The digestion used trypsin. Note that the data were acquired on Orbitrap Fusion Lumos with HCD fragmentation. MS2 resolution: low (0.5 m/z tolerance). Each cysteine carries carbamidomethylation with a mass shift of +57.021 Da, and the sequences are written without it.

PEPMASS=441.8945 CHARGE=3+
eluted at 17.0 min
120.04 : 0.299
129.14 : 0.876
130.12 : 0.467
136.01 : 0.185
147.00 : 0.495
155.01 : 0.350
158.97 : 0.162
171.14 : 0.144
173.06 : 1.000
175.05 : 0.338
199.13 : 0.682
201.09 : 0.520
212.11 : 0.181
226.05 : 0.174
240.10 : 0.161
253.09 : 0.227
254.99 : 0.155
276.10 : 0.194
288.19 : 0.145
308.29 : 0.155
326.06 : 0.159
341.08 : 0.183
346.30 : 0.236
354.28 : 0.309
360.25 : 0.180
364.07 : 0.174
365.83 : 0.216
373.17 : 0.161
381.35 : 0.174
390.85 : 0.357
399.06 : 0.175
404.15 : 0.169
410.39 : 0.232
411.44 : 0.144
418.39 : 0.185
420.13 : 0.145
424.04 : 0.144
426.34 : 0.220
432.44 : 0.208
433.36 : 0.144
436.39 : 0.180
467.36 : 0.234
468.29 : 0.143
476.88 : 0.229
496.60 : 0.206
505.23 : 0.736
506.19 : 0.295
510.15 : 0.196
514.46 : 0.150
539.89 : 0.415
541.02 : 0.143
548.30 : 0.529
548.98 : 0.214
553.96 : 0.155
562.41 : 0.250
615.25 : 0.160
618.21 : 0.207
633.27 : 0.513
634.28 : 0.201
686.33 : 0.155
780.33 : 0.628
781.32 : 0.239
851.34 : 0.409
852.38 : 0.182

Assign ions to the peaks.
175.05 y1, 404.15 y3, 505.23 y4, 253.09 y4++, 633.27 y5, 780.33 y6, 390.85 y6++, 851.34 y7, 426.34 y7++, 476.88 y8++, 562.41 y10++, 201.09 b2, 346.30 b7++, 410.39 b8++, 615.25 y5-H2O, 173.06 a2, 120.04 immonium F, 506.19 y4 isotope, 634.28 y5 isotope, 781.32 y6 isotope, 852.38 y7 isotope

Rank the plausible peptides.
AENGTAFQTTKR
Match confidence: confident

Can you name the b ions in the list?
b2, b7 and b8.

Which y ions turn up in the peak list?
y1, y3, y4, y5, y6, y7, y8 and y10.